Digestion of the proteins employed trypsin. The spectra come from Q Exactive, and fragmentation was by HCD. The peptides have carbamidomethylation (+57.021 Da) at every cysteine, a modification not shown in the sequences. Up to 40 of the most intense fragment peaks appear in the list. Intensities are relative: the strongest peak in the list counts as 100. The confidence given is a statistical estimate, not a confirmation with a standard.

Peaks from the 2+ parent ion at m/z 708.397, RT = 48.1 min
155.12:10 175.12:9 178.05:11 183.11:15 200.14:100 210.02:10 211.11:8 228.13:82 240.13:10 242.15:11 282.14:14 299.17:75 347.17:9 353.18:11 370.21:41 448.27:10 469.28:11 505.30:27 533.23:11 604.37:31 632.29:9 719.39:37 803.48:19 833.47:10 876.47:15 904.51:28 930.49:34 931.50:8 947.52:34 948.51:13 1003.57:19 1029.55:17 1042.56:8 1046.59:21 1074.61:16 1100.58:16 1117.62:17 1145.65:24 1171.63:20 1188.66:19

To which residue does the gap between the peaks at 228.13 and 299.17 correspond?
Observed 71.04, residue mass 71.04, matched to alanine (A).

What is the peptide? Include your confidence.
* NLAAVAR[Deamidated]DVGSTIK, probability 90%

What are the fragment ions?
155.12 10 ?
175.12 9 ?
178.05 11 ?
183.11 15 ?
200.14 100 a2+
210.02 10 ?
211.11 8 b2-NH3+
228.13 82 b2+
240.13 10 ?
242.15 11 internal AAV
282.14 14 b3-NH3+
299.17 75 b3+
347.17 9 ?
353.18 11 b4-NH3+
370.21 41 b4+
448.27 10 y4+
469.28 11 b5+
505.30 27 y5+
533.23 11 ?
604.37 31 y6+
632.29 9 ?
719.39 37 y7+
803.48 19 ?
833.47 10 ?
876.47 15 y8+
904.51 28 ?
930.49 34 y9-NH3+
931.50 8 ?
947.52 34 y9+
948.51 13 ?
1003.57 19 ?
1029.55 17 y10-NH3+
1042.56 8 ?
1046.59 21 y10+
1074.61 16 ?
1100.58 16 y11-NH3+
1117.62 17 y11+
1145.65 24 ?
1171.63 20 y12-NH3+
1188.66 19 y12+

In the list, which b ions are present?
b2, b3, b4 and b5.

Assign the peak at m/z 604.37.
At m/z 604.37 the ion is y6+, which denotes the last 6 residues (VGSTIK), charge 1+.

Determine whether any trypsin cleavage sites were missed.
Zero.